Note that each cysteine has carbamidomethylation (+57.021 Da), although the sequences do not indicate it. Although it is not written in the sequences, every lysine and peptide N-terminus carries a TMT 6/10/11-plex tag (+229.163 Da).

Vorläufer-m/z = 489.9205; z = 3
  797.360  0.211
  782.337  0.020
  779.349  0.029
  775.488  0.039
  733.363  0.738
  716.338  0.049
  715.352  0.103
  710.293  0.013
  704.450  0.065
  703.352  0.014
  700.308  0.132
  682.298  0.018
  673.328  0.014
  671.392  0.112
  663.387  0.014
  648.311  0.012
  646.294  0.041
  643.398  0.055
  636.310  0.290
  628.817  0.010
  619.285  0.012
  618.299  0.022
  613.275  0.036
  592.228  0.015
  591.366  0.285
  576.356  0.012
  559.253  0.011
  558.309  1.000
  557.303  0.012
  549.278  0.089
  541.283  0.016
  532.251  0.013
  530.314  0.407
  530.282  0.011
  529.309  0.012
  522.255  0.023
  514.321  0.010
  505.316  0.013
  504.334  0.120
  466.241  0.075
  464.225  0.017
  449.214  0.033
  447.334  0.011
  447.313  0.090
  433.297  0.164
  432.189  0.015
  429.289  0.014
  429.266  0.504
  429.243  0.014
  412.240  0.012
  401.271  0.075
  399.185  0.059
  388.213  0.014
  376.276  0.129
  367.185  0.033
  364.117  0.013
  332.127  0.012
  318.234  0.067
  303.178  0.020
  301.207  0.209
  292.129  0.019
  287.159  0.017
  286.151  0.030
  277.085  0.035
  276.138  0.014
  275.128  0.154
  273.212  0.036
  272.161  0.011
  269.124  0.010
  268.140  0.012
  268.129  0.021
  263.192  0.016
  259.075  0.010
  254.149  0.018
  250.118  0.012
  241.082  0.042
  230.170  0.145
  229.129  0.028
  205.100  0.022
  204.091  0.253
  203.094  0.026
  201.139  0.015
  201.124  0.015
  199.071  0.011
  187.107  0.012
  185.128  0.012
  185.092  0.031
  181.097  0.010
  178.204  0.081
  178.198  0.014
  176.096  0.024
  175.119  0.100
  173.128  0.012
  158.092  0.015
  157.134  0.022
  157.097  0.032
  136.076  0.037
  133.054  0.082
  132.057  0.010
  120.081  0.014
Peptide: AQELPSM[Oxidation]YQR - very high, 99%
Modifications: oxidation on M7 | Molecular formula: C60[13C]4H103N16[15N]O20S | Mass error: +0.4 ppm | Share of listed intensity explained: 64% | Backbone bonds with an ion: 9 of 9 | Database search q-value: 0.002 | Protein: Prohibitin-2 (Phb2, O35129) | Measured neutral mass: 1466.740 Da | Specificity: one end was not made by the enzyme | Order not shown by the fragments: none
Fragment annotation:
| m/z | ion |
|---|---|
| 136.076 | imm(Y) |
| 157.097 | internal PS-CO |
| 158.092 | y1-NH3 |
| 175.119 | y1 |
| 185.092 | internal PS |
| 230.170 | whole tag |
| 273.212 | a1 |
| 286.151 | y2-NH3 |
| 292.129 | internal YQ |
| 301.207 | b1 |
| 303.178 | y2 |
| 332.127 | internal PSM[Oxidation] |
| 367.185 | y6-CH4SO++ |
| 399.185 | y6++ |
| 401.271 | a2 |
| 412.240 | b2-NH3 |
| 429.266 | b2 |
| 449.214 | y3-NH3 |
| 466.241 | y3 |
| 530.314 | a3 |
| 541.283 | b3-NH3 |
| 549.278 | y4-CH4SO |
| 558.309 | b3 |
| 613.275 | y4 |
| 636.310 | y5-CH4SO |
| 643.398 | a4 |
| 671.392 | b4 |
| 682.298 | y5-H2O |
| 700.308 | y5 |
| 733.363 | y6-CH4SO |
| 779.349 | y6-H2O |
| 797.360 | y6 |

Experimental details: Sampled organism(s): Mus musculus. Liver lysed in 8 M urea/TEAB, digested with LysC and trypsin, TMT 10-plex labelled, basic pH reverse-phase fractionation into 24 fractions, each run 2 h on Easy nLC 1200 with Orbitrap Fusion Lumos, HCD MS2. Sample details: run type: fraction series; material: liver; genotype: Hlcs floxed; time: 24 h fasted; tmt mix: eGFP-injected control and iCre-injected Hlcs liver knockout; fraction: 23. Digested with trypsin. MS2 spectra: HCD, acquired on Orbitrap Fusion Lumos.